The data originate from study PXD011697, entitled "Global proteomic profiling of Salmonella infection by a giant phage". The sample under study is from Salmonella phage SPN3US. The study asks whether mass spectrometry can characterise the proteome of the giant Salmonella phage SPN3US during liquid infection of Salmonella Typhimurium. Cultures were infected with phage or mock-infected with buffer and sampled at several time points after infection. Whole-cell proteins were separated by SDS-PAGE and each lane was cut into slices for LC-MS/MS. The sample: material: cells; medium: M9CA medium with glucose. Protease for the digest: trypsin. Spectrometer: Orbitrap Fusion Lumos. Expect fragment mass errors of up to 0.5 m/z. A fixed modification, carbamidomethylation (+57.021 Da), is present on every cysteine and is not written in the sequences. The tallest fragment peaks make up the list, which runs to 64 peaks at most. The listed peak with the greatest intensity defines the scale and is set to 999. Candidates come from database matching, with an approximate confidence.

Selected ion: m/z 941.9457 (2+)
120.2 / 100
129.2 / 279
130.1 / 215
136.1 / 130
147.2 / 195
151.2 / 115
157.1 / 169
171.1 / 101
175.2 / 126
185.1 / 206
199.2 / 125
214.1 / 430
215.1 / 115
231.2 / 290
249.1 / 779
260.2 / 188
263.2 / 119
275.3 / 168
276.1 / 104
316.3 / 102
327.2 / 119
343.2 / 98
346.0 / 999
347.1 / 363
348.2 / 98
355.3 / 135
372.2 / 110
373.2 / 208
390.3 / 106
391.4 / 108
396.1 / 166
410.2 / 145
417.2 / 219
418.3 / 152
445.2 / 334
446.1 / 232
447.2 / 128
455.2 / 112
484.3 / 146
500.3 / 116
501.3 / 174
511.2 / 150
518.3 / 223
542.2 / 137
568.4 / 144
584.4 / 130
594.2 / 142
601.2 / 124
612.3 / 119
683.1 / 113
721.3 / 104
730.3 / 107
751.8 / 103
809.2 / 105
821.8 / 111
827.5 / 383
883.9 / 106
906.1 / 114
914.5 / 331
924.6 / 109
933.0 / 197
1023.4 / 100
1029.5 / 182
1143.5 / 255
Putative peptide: TM(+15.99)FDTQNDSPTQQLLK
Probability correct: 0.99
Other candidates: none
Molecular formula: C79H127N21O30S | Intensity explained: 33% | Bonds covered: 12 of 15 | Protein: Putative virion structural protein 6 (SPN3US_0062, G5DEF5) | Neutral mass: 1881.877 Da | Order not fixed by the main ion series: T1-M2, T5-Q6, T11-Q12
Identified fragments:
120.2 / 100 "F immonium"
129.2 / 279 "?"
130.1 / 215 "?"
136.1 / 130 "?"
147.2 / 195 "y1"
151.2 / 115 "?"
157.1 / 169 "?"
171.1 / 101 "?"
175.2 / 126 "?"
185.1 / 206 "?"
199.2 / 125 "?"
214.1 / 430 "?"
215.1 / 115 "?"
231.2 / 290 "?"
249.1 / 779 "b2"
260.2 / 188 "y2"
263.2 / 119 "?"
275.3 / 168 "?"
276.1 / 104 "?"
316.3 / 102 "?"
327.2 / 119 "?"
343.2 / 98 "?"
346.0 / 999 "?"
347.1 / 363 "?"
348.2 / 98 "?"
355.3 / 135 "y3-H2O"
372.2 / 110 "?"
373.2 / 208 "y3"
390.3 / 106 "?"
391.4 / 108 "?"
396.1 / 166 "b3"
410.2 / 145 "?"
417.2 / 219 "?"
418.3 / 152 "?"
445.2 / 334 "?"
446.1 / 232 "?"
447.2 / 128 "?"
455.2 / 112 "?"
484.3 / 146 "y4-NH3"
500.3 / 116 "?"
501.3 / 174 "y4"
511.2 / 150 "b4"
518.3 / 223 "?"
542.2 / 137 "?"
568.4 / 144 "?"
584.4 / 130 "?"
594.2 / 142 "b5-H2O"
601.2 / 124 "?"
612.3 / 119 "y5-NH3 or b5"
683.1 / 113 "?"
721.3 / 104 "?"
730.3 / 107 "y6"
751.8 / 103 "?"
809.2 / 105 "?"
821.8 / 111 "?"
827.5 / 383 "y7"
883.9 / 106 "?"
906.1 / 114 "?"
914.5 / 331 "y8"
924.6 / 109 "?"
933.0 / 197 "parent-H2O++"
1023.4 / 100 "?"
1029.5 / 182 "y9"
1143.5 / 255 "y10"